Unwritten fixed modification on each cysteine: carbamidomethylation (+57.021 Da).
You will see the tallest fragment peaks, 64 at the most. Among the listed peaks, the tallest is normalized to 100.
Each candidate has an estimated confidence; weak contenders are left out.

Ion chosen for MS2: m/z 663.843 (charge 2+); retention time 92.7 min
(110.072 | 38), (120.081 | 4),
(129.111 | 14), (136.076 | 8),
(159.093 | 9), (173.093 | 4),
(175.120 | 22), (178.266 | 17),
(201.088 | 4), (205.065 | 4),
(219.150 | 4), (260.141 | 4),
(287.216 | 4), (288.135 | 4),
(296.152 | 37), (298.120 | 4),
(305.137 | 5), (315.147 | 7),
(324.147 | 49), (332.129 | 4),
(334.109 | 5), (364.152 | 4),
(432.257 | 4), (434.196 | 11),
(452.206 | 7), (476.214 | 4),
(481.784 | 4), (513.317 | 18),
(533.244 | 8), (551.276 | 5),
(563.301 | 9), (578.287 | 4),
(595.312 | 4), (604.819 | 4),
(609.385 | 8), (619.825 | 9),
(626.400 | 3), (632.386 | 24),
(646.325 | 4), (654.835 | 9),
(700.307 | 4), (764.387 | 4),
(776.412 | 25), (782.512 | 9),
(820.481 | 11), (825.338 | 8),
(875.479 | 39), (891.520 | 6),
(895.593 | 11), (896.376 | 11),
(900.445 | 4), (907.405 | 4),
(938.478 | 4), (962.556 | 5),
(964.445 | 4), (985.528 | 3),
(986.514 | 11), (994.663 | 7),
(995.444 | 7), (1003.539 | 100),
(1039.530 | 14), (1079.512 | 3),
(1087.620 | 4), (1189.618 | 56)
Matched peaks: y1 +R 175.120 | y4 +SAV 432.257 | y5 +M 563.301 | y7 +NV 776.412 | y8 +V 875.479 | y9 +Q 1003.539 | y10 +W 1189.618 | y10^2+ 595.312 | b2 +HW 324.147 | b3 +Q 452.206 | b4 +V 551.276 | b6 +NV 764.387 | y9-18 985.528 | y9-17 986.514 | b3-18 434.196 | b8-18 964.445 | a2 296.152 | prec-18^2+ 654.835 | internal WQ 315.147 | Imm-H 110.072 | Imm-W 159.093
Top hit: HWQVNVMSAVR [0.99]
Mods: none
Molecular formula: C58H91N19O15S
Intensity explained: 61%
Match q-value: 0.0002
Measured neutral mass: 1325.671 Da
Stretches of unproven order: N5-V6, S8-V10

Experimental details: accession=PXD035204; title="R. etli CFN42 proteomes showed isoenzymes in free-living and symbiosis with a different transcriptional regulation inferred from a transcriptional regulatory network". The biological material was derived from Rhizobium etli CFN 42. Cells lysed in urea/CHAPS, reduced, alkylated with IAA, ethanol-precipitated, lysines chemically acetylated, trypsin-digested, SDC removed; nano-LC-MS/MS on Orbitrap, MaxQuant label-free identification. Sample details: strain: CFN42; material: bacteroids from root nodules; setting: symbiosis with Phaseolus vulgaris; time: 18 days post-inoculation. Proteins were proteolysed with trypsin. Fragmentation was carried out by HCD, with LTQ as the instrument.